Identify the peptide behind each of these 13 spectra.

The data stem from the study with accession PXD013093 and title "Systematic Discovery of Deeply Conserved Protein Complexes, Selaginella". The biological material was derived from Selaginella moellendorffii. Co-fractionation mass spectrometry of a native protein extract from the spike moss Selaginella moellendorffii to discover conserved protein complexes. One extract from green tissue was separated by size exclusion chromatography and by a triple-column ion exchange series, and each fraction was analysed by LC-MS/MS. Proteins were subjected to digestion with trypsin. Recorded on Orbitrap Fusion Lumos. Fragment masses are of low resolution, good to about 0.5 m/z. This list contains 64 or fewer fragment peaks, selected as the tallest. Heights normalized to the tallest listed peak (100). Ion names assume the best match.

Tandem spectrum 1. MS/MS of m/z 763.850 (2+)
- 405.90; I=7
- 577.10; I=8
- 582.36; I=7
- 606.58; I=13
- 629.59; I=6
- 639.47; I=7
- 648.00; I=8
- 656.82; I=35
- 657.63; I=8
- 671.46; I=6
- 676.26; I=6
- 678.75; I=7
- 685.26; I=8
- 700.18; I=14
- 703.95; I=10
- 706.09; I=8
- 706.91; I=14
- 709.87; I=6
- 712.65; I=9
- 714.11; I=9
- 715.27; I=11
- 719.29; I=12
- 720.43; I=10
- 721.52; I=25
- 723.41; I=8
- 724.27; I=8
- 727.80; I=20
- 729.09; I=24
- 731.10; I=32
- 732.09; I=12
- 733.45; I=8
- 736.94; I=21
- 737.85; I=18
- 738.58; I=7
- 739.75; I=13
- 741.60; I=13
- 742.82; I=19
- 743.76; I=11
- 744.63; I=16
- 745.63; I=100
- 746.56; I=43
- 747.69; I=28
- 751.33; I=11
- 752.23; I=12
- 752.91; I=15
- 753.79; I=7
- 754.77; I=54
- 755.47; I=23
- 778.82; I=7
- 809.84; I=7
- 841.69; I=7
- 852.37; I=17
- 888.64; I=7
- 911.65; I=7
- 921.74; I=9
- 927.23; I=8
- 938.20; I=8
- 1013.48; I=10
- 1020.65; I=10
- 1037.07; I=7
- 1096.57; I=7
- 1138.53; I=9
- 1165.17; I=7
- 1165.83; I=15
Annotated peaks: 606.58 is y5, 656.82 is y11²⁺, 754.77 is p-H2O²⁺, 921.74 is b8, 1165.83 is y10
Best match: TLM[+15.9949]ETTDLSEDQK
Match probability: 0.90
Could also be: -

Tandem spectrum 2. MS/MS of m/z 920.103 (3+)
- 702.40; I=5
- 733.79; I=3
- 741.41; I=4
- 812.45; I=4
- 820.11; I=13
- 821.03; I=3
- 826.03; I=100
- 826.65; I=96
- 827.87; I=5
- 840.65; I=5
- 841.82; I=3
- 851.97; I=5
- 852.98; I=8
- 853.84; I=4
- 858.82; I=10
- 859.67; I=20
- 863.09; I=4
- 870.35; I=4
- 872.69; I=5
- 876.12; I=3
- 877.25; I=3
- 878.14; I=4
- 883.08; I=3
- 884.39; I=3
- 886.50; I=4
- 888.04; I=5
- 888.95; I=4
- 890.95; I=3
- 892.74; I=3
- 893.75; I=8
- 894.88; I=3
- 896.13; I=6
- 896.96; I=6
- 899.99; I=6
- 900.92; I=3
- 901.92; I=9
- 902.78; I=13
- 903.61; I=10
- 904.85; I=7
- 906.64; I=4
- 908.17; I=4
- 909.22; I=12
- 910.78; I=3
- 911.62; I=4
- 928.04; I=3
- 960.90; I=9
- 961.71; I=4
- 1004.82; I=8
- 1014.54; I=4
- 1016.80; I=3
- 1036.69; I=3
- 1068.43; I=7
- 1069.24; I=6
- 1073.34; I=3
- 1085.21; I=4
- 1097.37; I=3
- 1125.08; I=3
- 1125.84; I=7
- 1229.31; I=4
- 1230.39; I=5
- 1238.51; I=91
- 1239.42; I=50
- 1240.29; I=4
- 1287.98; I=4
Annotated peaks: 826.03 is y23³⁺, 858.82 is y24³⁺, 960.90 is y18²⁺, 1238.51 is y23²⁺
Best match: LAVPEIESGALDSM[+15.9949]HATDATVDDTQR
Match probability: 0.85
Could also be: -

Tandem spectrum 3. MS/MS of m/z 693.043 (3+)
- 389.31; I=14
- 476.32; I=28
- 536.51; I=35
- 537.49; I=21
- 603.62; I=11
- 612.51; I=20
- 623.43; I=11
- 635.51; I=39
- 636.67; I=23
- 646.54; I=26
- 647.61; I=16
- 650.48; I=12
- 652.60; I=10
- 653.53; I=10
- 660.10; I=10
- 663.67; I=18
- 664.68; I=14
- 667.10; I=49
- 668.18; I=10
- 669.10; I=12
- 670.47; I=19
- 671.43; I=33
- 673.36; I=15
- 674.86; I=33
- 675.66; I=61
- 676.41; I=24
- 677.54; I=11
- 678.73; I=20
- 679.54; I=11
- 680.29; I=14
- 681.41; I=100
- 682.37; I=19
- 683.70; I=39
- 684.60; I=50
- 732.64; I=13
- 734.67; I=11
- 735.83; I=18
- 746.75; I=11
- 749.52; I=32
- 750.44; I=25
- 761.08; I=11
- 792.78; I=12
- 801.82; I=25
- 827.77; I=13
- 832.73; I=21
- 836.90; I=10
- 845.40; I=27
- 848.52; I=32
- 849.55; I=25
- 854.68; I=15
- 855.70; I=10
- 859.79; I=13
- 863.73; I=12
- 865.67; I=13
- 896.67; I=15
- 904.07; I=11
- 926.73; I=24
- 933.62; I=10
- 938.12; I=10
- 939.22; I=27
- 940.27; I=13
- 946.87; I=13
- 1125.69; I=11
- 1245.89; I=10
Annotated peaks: 389.31 is y3, 476.32 is y4, 623.43 is b12²⁺, 646.54 is y6, 792.78 is b15-H2O²⁺, 801.82 is b15²⁺, 827.77 is b8, 832.73 is y7, 845.40 is b16²⁺, 926.73 is b9, 933.62 is y8, 946.87 is y17²⁺, 1245.89 is b12
Best match: NATEAINLVAFTWGLSTLR
Match probability: 0.90
Could also be: -

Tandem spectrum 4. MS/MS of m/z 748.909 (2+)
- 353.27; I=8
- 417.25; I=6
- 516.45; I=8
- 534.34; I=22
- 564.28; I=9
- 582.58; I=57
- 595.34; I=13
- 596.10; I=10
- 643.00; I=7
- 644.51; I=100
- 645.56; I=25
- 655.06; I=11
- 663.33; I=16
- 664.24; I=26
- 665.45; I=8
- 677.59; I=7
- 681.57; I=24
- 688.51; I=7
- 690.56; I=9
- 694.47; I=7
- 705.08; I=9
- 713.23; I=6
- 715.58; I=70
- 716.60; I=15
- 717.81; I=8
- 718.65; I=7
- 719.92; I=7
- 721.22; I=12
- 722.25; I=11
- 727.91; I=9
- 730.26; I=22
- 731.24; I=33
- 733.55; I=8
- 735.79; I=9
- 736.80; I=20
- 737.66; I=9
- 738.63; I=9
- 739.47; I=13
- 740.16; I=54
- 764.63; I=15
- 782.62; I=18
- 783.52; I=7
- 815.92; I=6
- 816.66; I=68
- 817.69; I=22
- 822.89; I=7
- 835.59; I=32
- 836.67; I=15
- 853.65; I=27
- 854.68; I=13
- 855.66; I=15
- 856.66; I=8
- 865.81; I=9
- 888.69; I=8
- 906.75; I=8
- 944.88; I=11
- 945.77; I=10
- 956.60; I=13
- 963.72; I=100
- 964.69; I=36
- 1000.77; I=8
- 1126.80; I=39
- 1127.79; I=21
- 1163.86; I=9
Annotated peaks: 353.27 is b4-H2O, 516.45 is b5-H2O, 534.34 is b5, 644.51 is y6, 645.56 is y6 iso1, 664.24 is y12²⁺, 681.57 is b6, 715.58 is y7, 716.60 is y7 iso1, 740.16 is p-H2O²⁺, 764.63 is b7-H2O, 782.62 is b7, 783.52 is b7 iso1, 816.66 is y8, 817.69 is y8 iso1, 835.59 is b8-H2O, 836.67 is b8-H2O iso1, 853.65 is b8, 854.68 is b8 iso1, 963.72 is y9, 964.69 is y9 iso1, 1126.80 is y10, 1127.79 is y10 iso1
Best match: AVSLYFTAPTALSR
Match probability: 0.99
Could also be: -

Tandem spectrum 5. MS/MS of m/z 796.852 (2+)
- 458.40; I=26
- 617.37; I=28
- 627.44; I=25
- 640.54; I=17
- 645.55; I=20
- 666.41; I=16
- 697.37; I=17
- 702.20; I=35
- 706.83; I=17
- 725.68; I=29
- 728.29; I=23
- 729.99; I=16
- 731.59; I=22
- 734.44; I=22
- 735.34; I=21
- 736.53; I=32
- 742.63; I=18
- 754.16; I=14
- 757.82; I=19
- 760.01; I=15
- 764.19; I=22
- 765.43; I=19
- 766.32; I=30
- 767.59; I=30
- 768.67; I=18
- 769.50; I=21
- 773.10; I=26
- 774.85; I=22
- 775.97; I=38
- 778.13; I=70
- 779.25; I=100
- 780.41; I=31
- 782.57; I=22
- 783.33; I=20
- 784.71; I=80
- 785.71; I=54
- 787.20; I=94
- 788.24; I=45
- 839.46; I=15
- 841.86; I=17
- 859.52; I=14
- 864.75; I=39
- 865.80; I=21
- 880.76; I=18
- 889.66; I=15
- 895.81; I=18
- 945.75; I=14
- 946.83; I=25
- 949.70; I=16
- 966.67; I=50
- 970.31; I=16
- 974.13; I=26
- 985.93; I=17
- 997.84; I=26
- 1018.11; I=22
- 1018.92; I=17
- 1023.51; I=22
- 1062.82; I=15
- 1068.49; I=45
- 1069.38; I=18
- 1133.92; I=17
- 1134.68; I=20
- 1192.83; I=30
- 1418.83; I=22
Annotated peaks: 458.40 is b4, 627.44 is y5, 742.63 is y6, 889.66 is y7, 966.67 is b8, 1192.83 is y10, 1418.83 is b12
Best match: REDGFVFDSSYDR
Match probability: 0.90
Could also be: -

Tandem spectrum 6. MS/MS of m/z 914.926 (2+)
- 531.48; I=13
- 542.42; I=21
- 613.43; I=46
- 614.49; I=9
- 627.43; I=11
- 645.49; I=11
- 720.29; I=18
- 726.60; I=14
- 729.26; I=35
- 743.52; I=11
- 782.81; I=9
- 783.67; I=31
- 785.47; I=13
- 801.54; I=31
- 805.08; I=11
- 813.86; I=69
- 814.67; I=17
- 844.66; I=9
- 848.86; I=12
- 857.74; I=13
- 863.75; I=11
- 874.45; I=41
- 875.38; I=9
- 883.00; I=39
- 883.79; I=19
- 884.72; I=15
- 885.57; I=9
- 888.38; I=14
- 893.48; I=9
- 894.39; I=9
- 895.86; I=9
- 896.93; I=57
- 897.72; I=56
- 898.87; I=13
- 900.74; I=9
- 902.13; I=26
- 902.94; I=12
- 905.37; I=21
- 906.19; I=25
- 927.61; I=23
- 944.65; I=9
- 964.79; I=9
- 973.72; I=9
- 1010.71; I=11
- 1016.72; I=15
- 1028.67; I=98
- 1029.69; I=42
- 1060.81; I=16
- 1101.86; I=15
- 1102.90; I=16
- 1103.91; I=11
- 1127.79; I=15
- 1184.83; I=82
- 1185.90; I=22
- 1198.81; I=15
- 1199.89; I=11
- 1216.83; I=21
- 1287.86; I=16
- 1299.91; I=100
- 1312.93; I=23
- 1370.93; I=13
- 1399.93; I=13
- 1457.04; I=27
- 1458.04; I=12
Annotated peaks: 542.42 is y4, 613.43 is y5, 614.49 is y5 iso1, 627.43 is b7-H2O, 645.49 is b7, 726.60 is y6, 729.26 is y14²⁺, 801.54 is b9, 813.86 is y7 or y16²⁺, 857.74 is y17²⁺, 906.19 is p-H2O²⁺, 927.61 is y8, 1016.72 is b11, 1028.67 is y9, 1029.69 is y9 iso1, 1127.79 is y10, 1184.83 is y11, 1185.90 is y11 iso1, 1198.81 is b13-H2O, 1199.89 is b13-H2O iso1, 1216.83 is b13, 1287.86 is b14, 1312.93 is y12, 1399.93 is y13, 1457.04 is y14, 1458.04 is y14 iso1
Best match: DSGIGSQGVTNSIAM[+15.9949]M[+15.9949]TK
Match probability: 0.99
Could also be: -

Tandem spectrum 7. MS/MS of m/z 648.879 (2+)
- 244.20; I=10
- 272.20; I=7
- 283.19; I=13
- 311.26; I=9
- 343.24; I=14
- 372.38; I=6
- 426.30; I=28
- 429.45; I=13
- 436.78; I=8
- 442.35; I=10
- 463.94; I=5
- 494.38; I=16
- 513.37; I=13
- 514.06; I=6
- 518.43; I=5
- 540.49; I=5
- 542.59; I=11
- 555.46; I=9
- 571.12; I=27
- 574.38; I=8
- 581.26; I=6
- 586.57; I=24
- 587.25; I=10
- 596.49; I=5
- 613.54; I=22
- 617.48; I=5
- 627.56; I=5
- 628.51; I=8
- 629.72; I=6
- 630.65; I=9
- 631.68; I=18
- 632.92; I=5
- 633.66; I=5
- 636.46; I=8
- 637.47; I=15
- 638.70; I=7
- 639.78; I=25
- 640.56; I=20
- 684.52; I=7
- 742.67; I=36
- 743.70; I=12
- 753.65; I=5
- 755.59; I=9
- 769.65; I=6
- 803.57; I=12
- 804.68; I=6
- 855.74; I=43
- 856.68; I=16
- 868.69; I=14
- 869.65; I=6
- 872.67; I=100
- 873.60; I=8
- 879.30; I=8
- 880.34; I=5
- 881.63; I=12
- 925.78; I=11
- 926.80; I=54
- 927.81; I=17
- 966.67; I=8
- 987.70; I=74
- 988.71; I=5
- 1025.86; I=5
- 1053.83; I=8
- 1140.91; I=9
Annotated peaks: 244.20 is y2 or a3, 272.20 is b3, 372.38 is y3, 429.45 is y4, 442.35 is b5, 463.94 is y9²⁺, 542.59 is y5, 555.46 is b6, 571.12 is y11²⁺, 596.49 is y6-NH3, 613.54 is y6, 684.52 is b7, 742.67 is y7, 743.70 is y7 iso1, 755.59 is b8, 855.74 is y8, 856.68 is y8 iso1, 868.69 is b9, 869.65 is b9 iso1, 925.78 is b10, 926.80 is y9, 927.81 is y9 iso1, 1025.86 is y10, 1053.83 is b11, 1140.91 is y11
Best match: GVDVAIEALGKPK
Match probability: 0.99
Could also be: -

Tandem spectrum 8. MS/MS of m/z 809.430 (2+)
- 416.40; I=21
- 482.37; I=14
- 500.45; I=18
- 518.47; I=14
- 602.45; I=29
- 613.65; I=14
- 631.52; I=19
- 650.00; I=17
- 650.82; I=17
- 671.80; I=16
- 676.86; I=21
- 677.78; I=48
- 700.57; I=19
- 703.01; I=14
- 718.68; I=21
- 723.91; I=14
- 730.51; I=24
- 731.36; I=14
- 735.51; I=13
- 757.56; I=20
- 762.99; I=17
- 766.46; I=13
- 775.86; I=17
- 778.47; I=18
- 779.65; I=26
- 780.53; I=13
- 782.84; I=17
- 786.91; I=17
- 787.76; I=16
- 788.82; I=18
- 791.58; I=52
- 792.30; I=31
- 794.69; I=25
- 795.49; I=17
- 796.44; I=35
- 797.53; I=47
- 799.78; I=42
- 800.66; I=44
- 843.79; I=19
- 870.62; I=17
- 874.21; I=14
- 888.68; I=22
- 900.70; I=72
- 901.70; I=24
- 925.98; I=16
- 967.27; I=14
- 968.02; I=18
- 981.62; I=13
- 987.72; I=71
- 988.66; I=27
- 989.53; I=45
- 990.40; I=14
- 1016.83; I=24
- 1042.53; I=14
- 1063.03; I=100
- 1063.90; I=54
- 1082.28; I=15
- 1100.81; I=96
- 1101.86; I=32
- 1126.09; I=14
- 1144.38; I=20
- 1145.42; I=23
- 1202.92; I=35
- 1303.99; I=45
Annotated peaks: 416.40 is y4, 500.45 is b5-H2O, 518.47 is b5, 602.45 is y6, 613.65 is b6-H2O, 631.52 is b6, 700.57 is b7-H2O, 718.68 is b7, 730.51 is y7, 731.36 is y7 iso1, 757.56 is b8-H2O, 800.66 is p-H2O²⁺, 843.79 is y8, 870.62 is b9-H2O, 888.68 is b9, 900.70 is y9, 901.70 is y9 iso1, 987.72 is y10, 988.66 is y10 iso1, 1016.83 is b10, 1100.81 is y11, 1101.86 is y11 iso1, 1202.92 is b12, 1303.99 is b13
Best match: AMTTIISGLQGETPAK
Match probability: 0.99
Could also be: -

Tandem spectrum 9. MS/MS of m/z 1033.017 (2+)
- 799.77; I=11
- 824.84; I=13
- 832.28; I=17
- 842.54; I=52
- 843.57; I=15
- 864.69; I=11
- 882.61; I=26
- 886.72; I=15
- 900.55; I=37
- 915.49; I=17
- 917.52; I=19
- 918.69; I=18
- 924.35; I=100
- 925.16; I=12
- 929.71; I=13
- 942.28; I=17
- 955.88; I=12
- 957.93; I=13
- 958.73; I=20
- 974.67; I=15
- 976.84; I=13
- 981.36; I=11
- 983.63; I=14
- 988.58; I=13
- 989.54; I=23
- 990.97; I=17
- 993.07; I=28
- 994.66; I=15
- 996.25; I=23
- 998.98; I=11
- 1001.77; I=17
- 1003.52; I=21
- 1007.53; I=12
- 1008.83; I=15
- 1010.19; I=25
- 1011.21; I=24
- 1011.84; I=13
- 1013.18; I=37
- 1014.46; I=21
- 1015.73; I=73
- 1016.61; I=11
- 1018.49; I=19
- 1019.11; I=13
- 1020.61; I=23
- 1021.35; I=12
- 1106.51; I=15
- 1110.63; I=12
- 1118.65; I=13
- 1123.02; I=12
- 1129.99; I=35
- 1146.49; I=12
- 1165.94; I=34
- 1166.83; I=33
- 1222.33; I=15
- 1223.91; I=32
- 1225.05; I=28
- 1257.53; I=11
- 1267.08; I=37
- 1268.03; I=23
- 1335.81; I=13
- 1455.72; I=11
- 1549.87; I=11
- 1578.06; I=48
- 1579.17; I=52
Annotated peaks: 799.77 is b8, 842.54 is y7, 843.57 is y7 iso1, 882.61 is b9-H2O, 900.55 is b9, 924.35 is y17²⁺, 955.88 is y8, 1110.63 is b11, 1165.94 is y10, 1223.91 is b12, 1225.05 is b12 iso1, 1267.08 is y11, 1268.03 is y11 iso1, 1549.87 is b15, 1578.06 is y14, 1579.17 is y14 iso1
Best match: MSPATPDVTPIIPQTEPDR
Match probability: 0.90
Could also be: -

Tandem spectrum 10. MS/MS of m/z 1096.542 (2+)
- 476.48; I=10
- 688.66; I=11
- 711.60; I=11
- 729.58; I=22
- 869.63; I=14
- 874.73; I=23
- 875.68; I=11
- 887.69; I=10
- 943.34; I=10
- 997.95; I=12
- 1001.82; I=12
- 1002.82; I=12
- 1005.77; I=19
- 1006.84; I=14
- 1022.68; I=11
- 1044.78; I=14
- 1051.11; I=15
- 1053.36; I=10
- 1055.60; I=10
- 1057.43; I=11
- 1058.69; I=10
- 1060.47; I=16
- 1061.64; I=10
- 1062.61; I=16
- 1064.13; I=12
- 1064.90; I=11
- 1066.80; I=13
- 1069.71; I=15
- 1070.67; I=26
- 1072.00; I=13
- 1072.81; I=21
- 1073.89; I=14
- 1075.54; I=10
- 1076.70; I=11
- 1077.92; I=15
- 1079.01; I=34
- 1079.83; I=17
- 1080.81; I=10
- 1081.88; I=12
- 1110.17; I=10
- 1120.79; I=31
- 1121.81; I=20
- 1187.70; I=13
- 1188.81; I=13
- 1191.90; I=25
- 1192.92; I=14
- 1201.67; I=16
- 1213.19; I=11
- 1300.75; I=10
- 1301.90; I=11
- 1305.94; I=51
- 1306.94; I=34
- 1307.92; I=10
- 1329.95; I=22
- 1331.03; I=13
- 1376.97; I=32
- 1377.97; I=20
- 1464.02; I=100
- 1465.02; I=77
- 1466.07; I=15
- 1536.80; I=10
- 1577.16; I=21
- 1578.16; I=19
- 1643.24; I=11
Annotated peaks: 476.48 is y4, 688.66 is y6, 711.60 is b7-H2O, 729.58 is b7, 869.63 is b9-H2O, 874.73 is y8, 875.68 is y8 iso1, 887.69 is b9, 1001.82 is b10, 1002.82 is y19²⁺, 1005.77 is y9, 1006.84 is y9 iso1, 1044.78 is a11, 1072.81 is b11, 1073.89 is b11 iso1, 1120.79 is y10, 1121.81 is y10 iso1, 1187.70 is b12, 1191.90 is y11, 1192.92 is y11 iso1, 1300.75 is b13-H2O, 1301.90 is b13-NH3, 1305.94 is y12, 1306.94 is y12 iso1, 1376.97 is y13, 1377.97 is y13 iso1, 1464.02 is y14, 1465.02 is y14 iso1, 1577.16 is y15, 1578.16 is y15 iso1
Best match: TSLADQISANADMGEVIETVK
Match probability: 0.99
Could also be: -

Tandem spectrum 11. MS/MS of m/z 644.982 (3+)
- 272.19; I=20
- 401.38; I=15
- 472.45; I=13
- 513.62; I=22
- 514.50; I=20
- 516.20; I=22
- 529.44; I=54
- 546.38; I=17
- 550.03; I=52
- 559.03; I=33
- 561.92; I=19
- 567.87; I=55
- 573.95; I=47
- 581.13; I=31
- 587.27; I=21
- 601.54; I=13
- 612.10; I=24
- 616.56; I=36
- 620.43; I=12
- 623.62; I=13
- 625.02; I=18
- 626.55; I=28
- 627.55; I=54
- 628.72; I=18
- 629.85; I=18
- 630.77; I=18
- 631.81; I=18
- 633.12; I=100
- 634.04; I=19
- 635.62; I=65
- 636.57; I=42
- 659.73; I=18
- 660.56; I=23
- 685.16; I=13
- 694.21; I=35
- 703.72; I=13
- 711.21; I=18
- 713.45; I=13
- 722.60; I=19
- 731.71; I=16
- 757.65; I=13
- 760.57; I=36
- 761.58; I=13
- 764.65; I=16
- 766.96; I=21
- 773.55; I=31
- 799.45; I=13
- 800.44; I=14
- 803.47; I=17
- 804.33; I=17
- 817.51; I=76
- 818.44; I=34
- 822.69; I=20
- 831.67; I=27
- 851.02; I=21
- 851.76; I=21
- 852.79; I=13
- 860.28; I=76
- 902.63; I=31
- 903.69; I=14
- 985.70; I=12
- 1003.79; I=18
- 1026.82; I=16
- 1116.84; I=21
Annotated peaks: 401.38 is y3, 472.45 is y4, 529.44 is y5, 550.03 is b10-H2O²⁺, 559.03 is b10²⁺, 581.13 is y12²⁺, 616.56 is y6, 659.73 is b13²⁺, 660.56 is b6, 694.21 is b14-H2O²⁺, 711.21 is y14²⁺, 722.60 is b15-H2O²⁺, 731.71 is b15²⁺, 760.57 is y8, 761.58 is y8 iso1, 766.96 is b16²⁺, 773.55 is b7, 817.51 is y9, 818.44 is y9 iso1, 822.69 is b17-H2O²⁺, 831.67 is b17²⁺, 860.28 is y17²⁺, 902.63 is b8, 903.69 is b8 iso1, 1003.79 is b9, 1116.84 is b10
Best match: VDPSNFLETLGGSSGAEPR
Match probability: 0.99
Could also be: -

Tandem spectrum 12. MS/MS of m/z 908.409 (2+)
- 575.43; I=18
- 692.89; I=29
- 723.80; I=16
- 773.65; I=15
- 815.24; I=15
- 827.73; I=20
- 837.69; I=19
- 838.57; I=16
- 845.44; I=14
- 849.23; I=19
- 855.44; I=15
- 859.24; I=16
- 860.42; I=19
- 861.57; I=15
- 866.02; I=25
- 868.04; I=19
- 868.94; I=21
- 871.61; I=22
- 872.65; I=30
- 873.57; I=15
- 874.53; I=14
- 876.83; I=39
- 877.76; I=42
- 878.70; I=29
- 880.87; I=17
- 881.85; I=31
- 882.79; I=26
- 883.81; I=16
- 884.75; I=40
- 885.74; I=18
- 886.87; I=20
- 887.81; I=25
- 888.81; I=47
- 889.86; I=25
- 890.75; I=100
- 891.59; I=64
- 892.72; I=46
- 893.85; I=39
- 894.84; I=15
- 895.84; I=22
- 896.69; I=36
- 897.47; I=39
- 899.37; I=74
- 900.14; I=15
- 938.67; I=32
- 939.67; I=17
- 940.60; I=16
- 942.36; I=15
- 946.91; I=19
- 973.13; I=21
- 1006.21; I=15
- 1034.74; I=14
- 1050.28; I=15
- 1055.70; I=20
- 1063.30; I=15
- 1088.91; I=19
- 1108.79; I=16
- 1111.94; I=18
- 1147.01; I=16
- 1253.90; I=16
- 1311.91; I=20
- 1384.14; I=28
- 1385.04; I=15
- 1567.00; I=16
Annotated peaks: 575.43 is y5, 860.42 is b8-H2O, 899.37 is p-H2O²⁺, 938.67 is y8, 939.67 is y8 iso1
Best match: FTEQGDSITFDGEVDR
Match probability: 0.90
Could also be: -

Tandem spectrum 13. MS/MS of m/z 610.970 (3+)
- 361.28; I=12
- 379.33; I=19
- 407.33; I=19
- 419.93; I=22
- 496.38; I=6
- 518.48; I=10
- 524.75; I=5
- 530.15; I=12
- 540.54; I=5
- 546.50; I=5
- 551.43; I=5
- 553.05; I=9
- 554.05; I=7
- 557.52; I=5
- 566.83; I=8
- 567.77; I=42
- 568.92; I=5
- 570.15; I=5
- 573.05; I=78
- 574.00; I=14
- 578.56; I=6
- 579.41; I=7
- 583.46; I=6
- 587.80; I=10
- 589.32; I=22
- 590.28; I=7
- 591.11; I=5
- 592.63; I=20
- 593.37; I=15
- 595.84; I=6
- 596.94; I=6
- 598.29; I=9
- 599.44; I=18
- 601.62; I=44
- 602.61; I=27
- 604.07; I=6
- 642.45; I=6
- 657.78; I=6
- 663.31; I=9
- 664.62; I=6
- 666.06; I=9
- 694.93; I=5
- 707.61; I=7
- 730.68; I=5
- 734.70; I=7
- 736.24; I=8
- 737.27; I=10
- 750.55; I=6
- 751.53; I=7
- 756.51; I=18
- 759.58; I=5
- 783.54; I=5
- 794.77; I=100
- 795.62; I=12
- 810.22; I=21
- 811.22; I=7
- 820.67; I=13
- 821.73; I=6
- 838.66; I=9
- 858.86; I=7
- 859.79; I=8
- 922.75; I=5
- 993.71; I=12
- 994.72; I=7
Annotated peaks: 419.93 is y7²⁺ or y11³⁺, 530.15 is y14³⁺, 553.05 is b15³⁺, 573.05 is y15³⁺, 642.45 is y5, 794.77 is y14²⁺, 838.66 is y7
Best match: DKPYAFGVDPVWHGSR
Match probability: 0.90
Could also be: -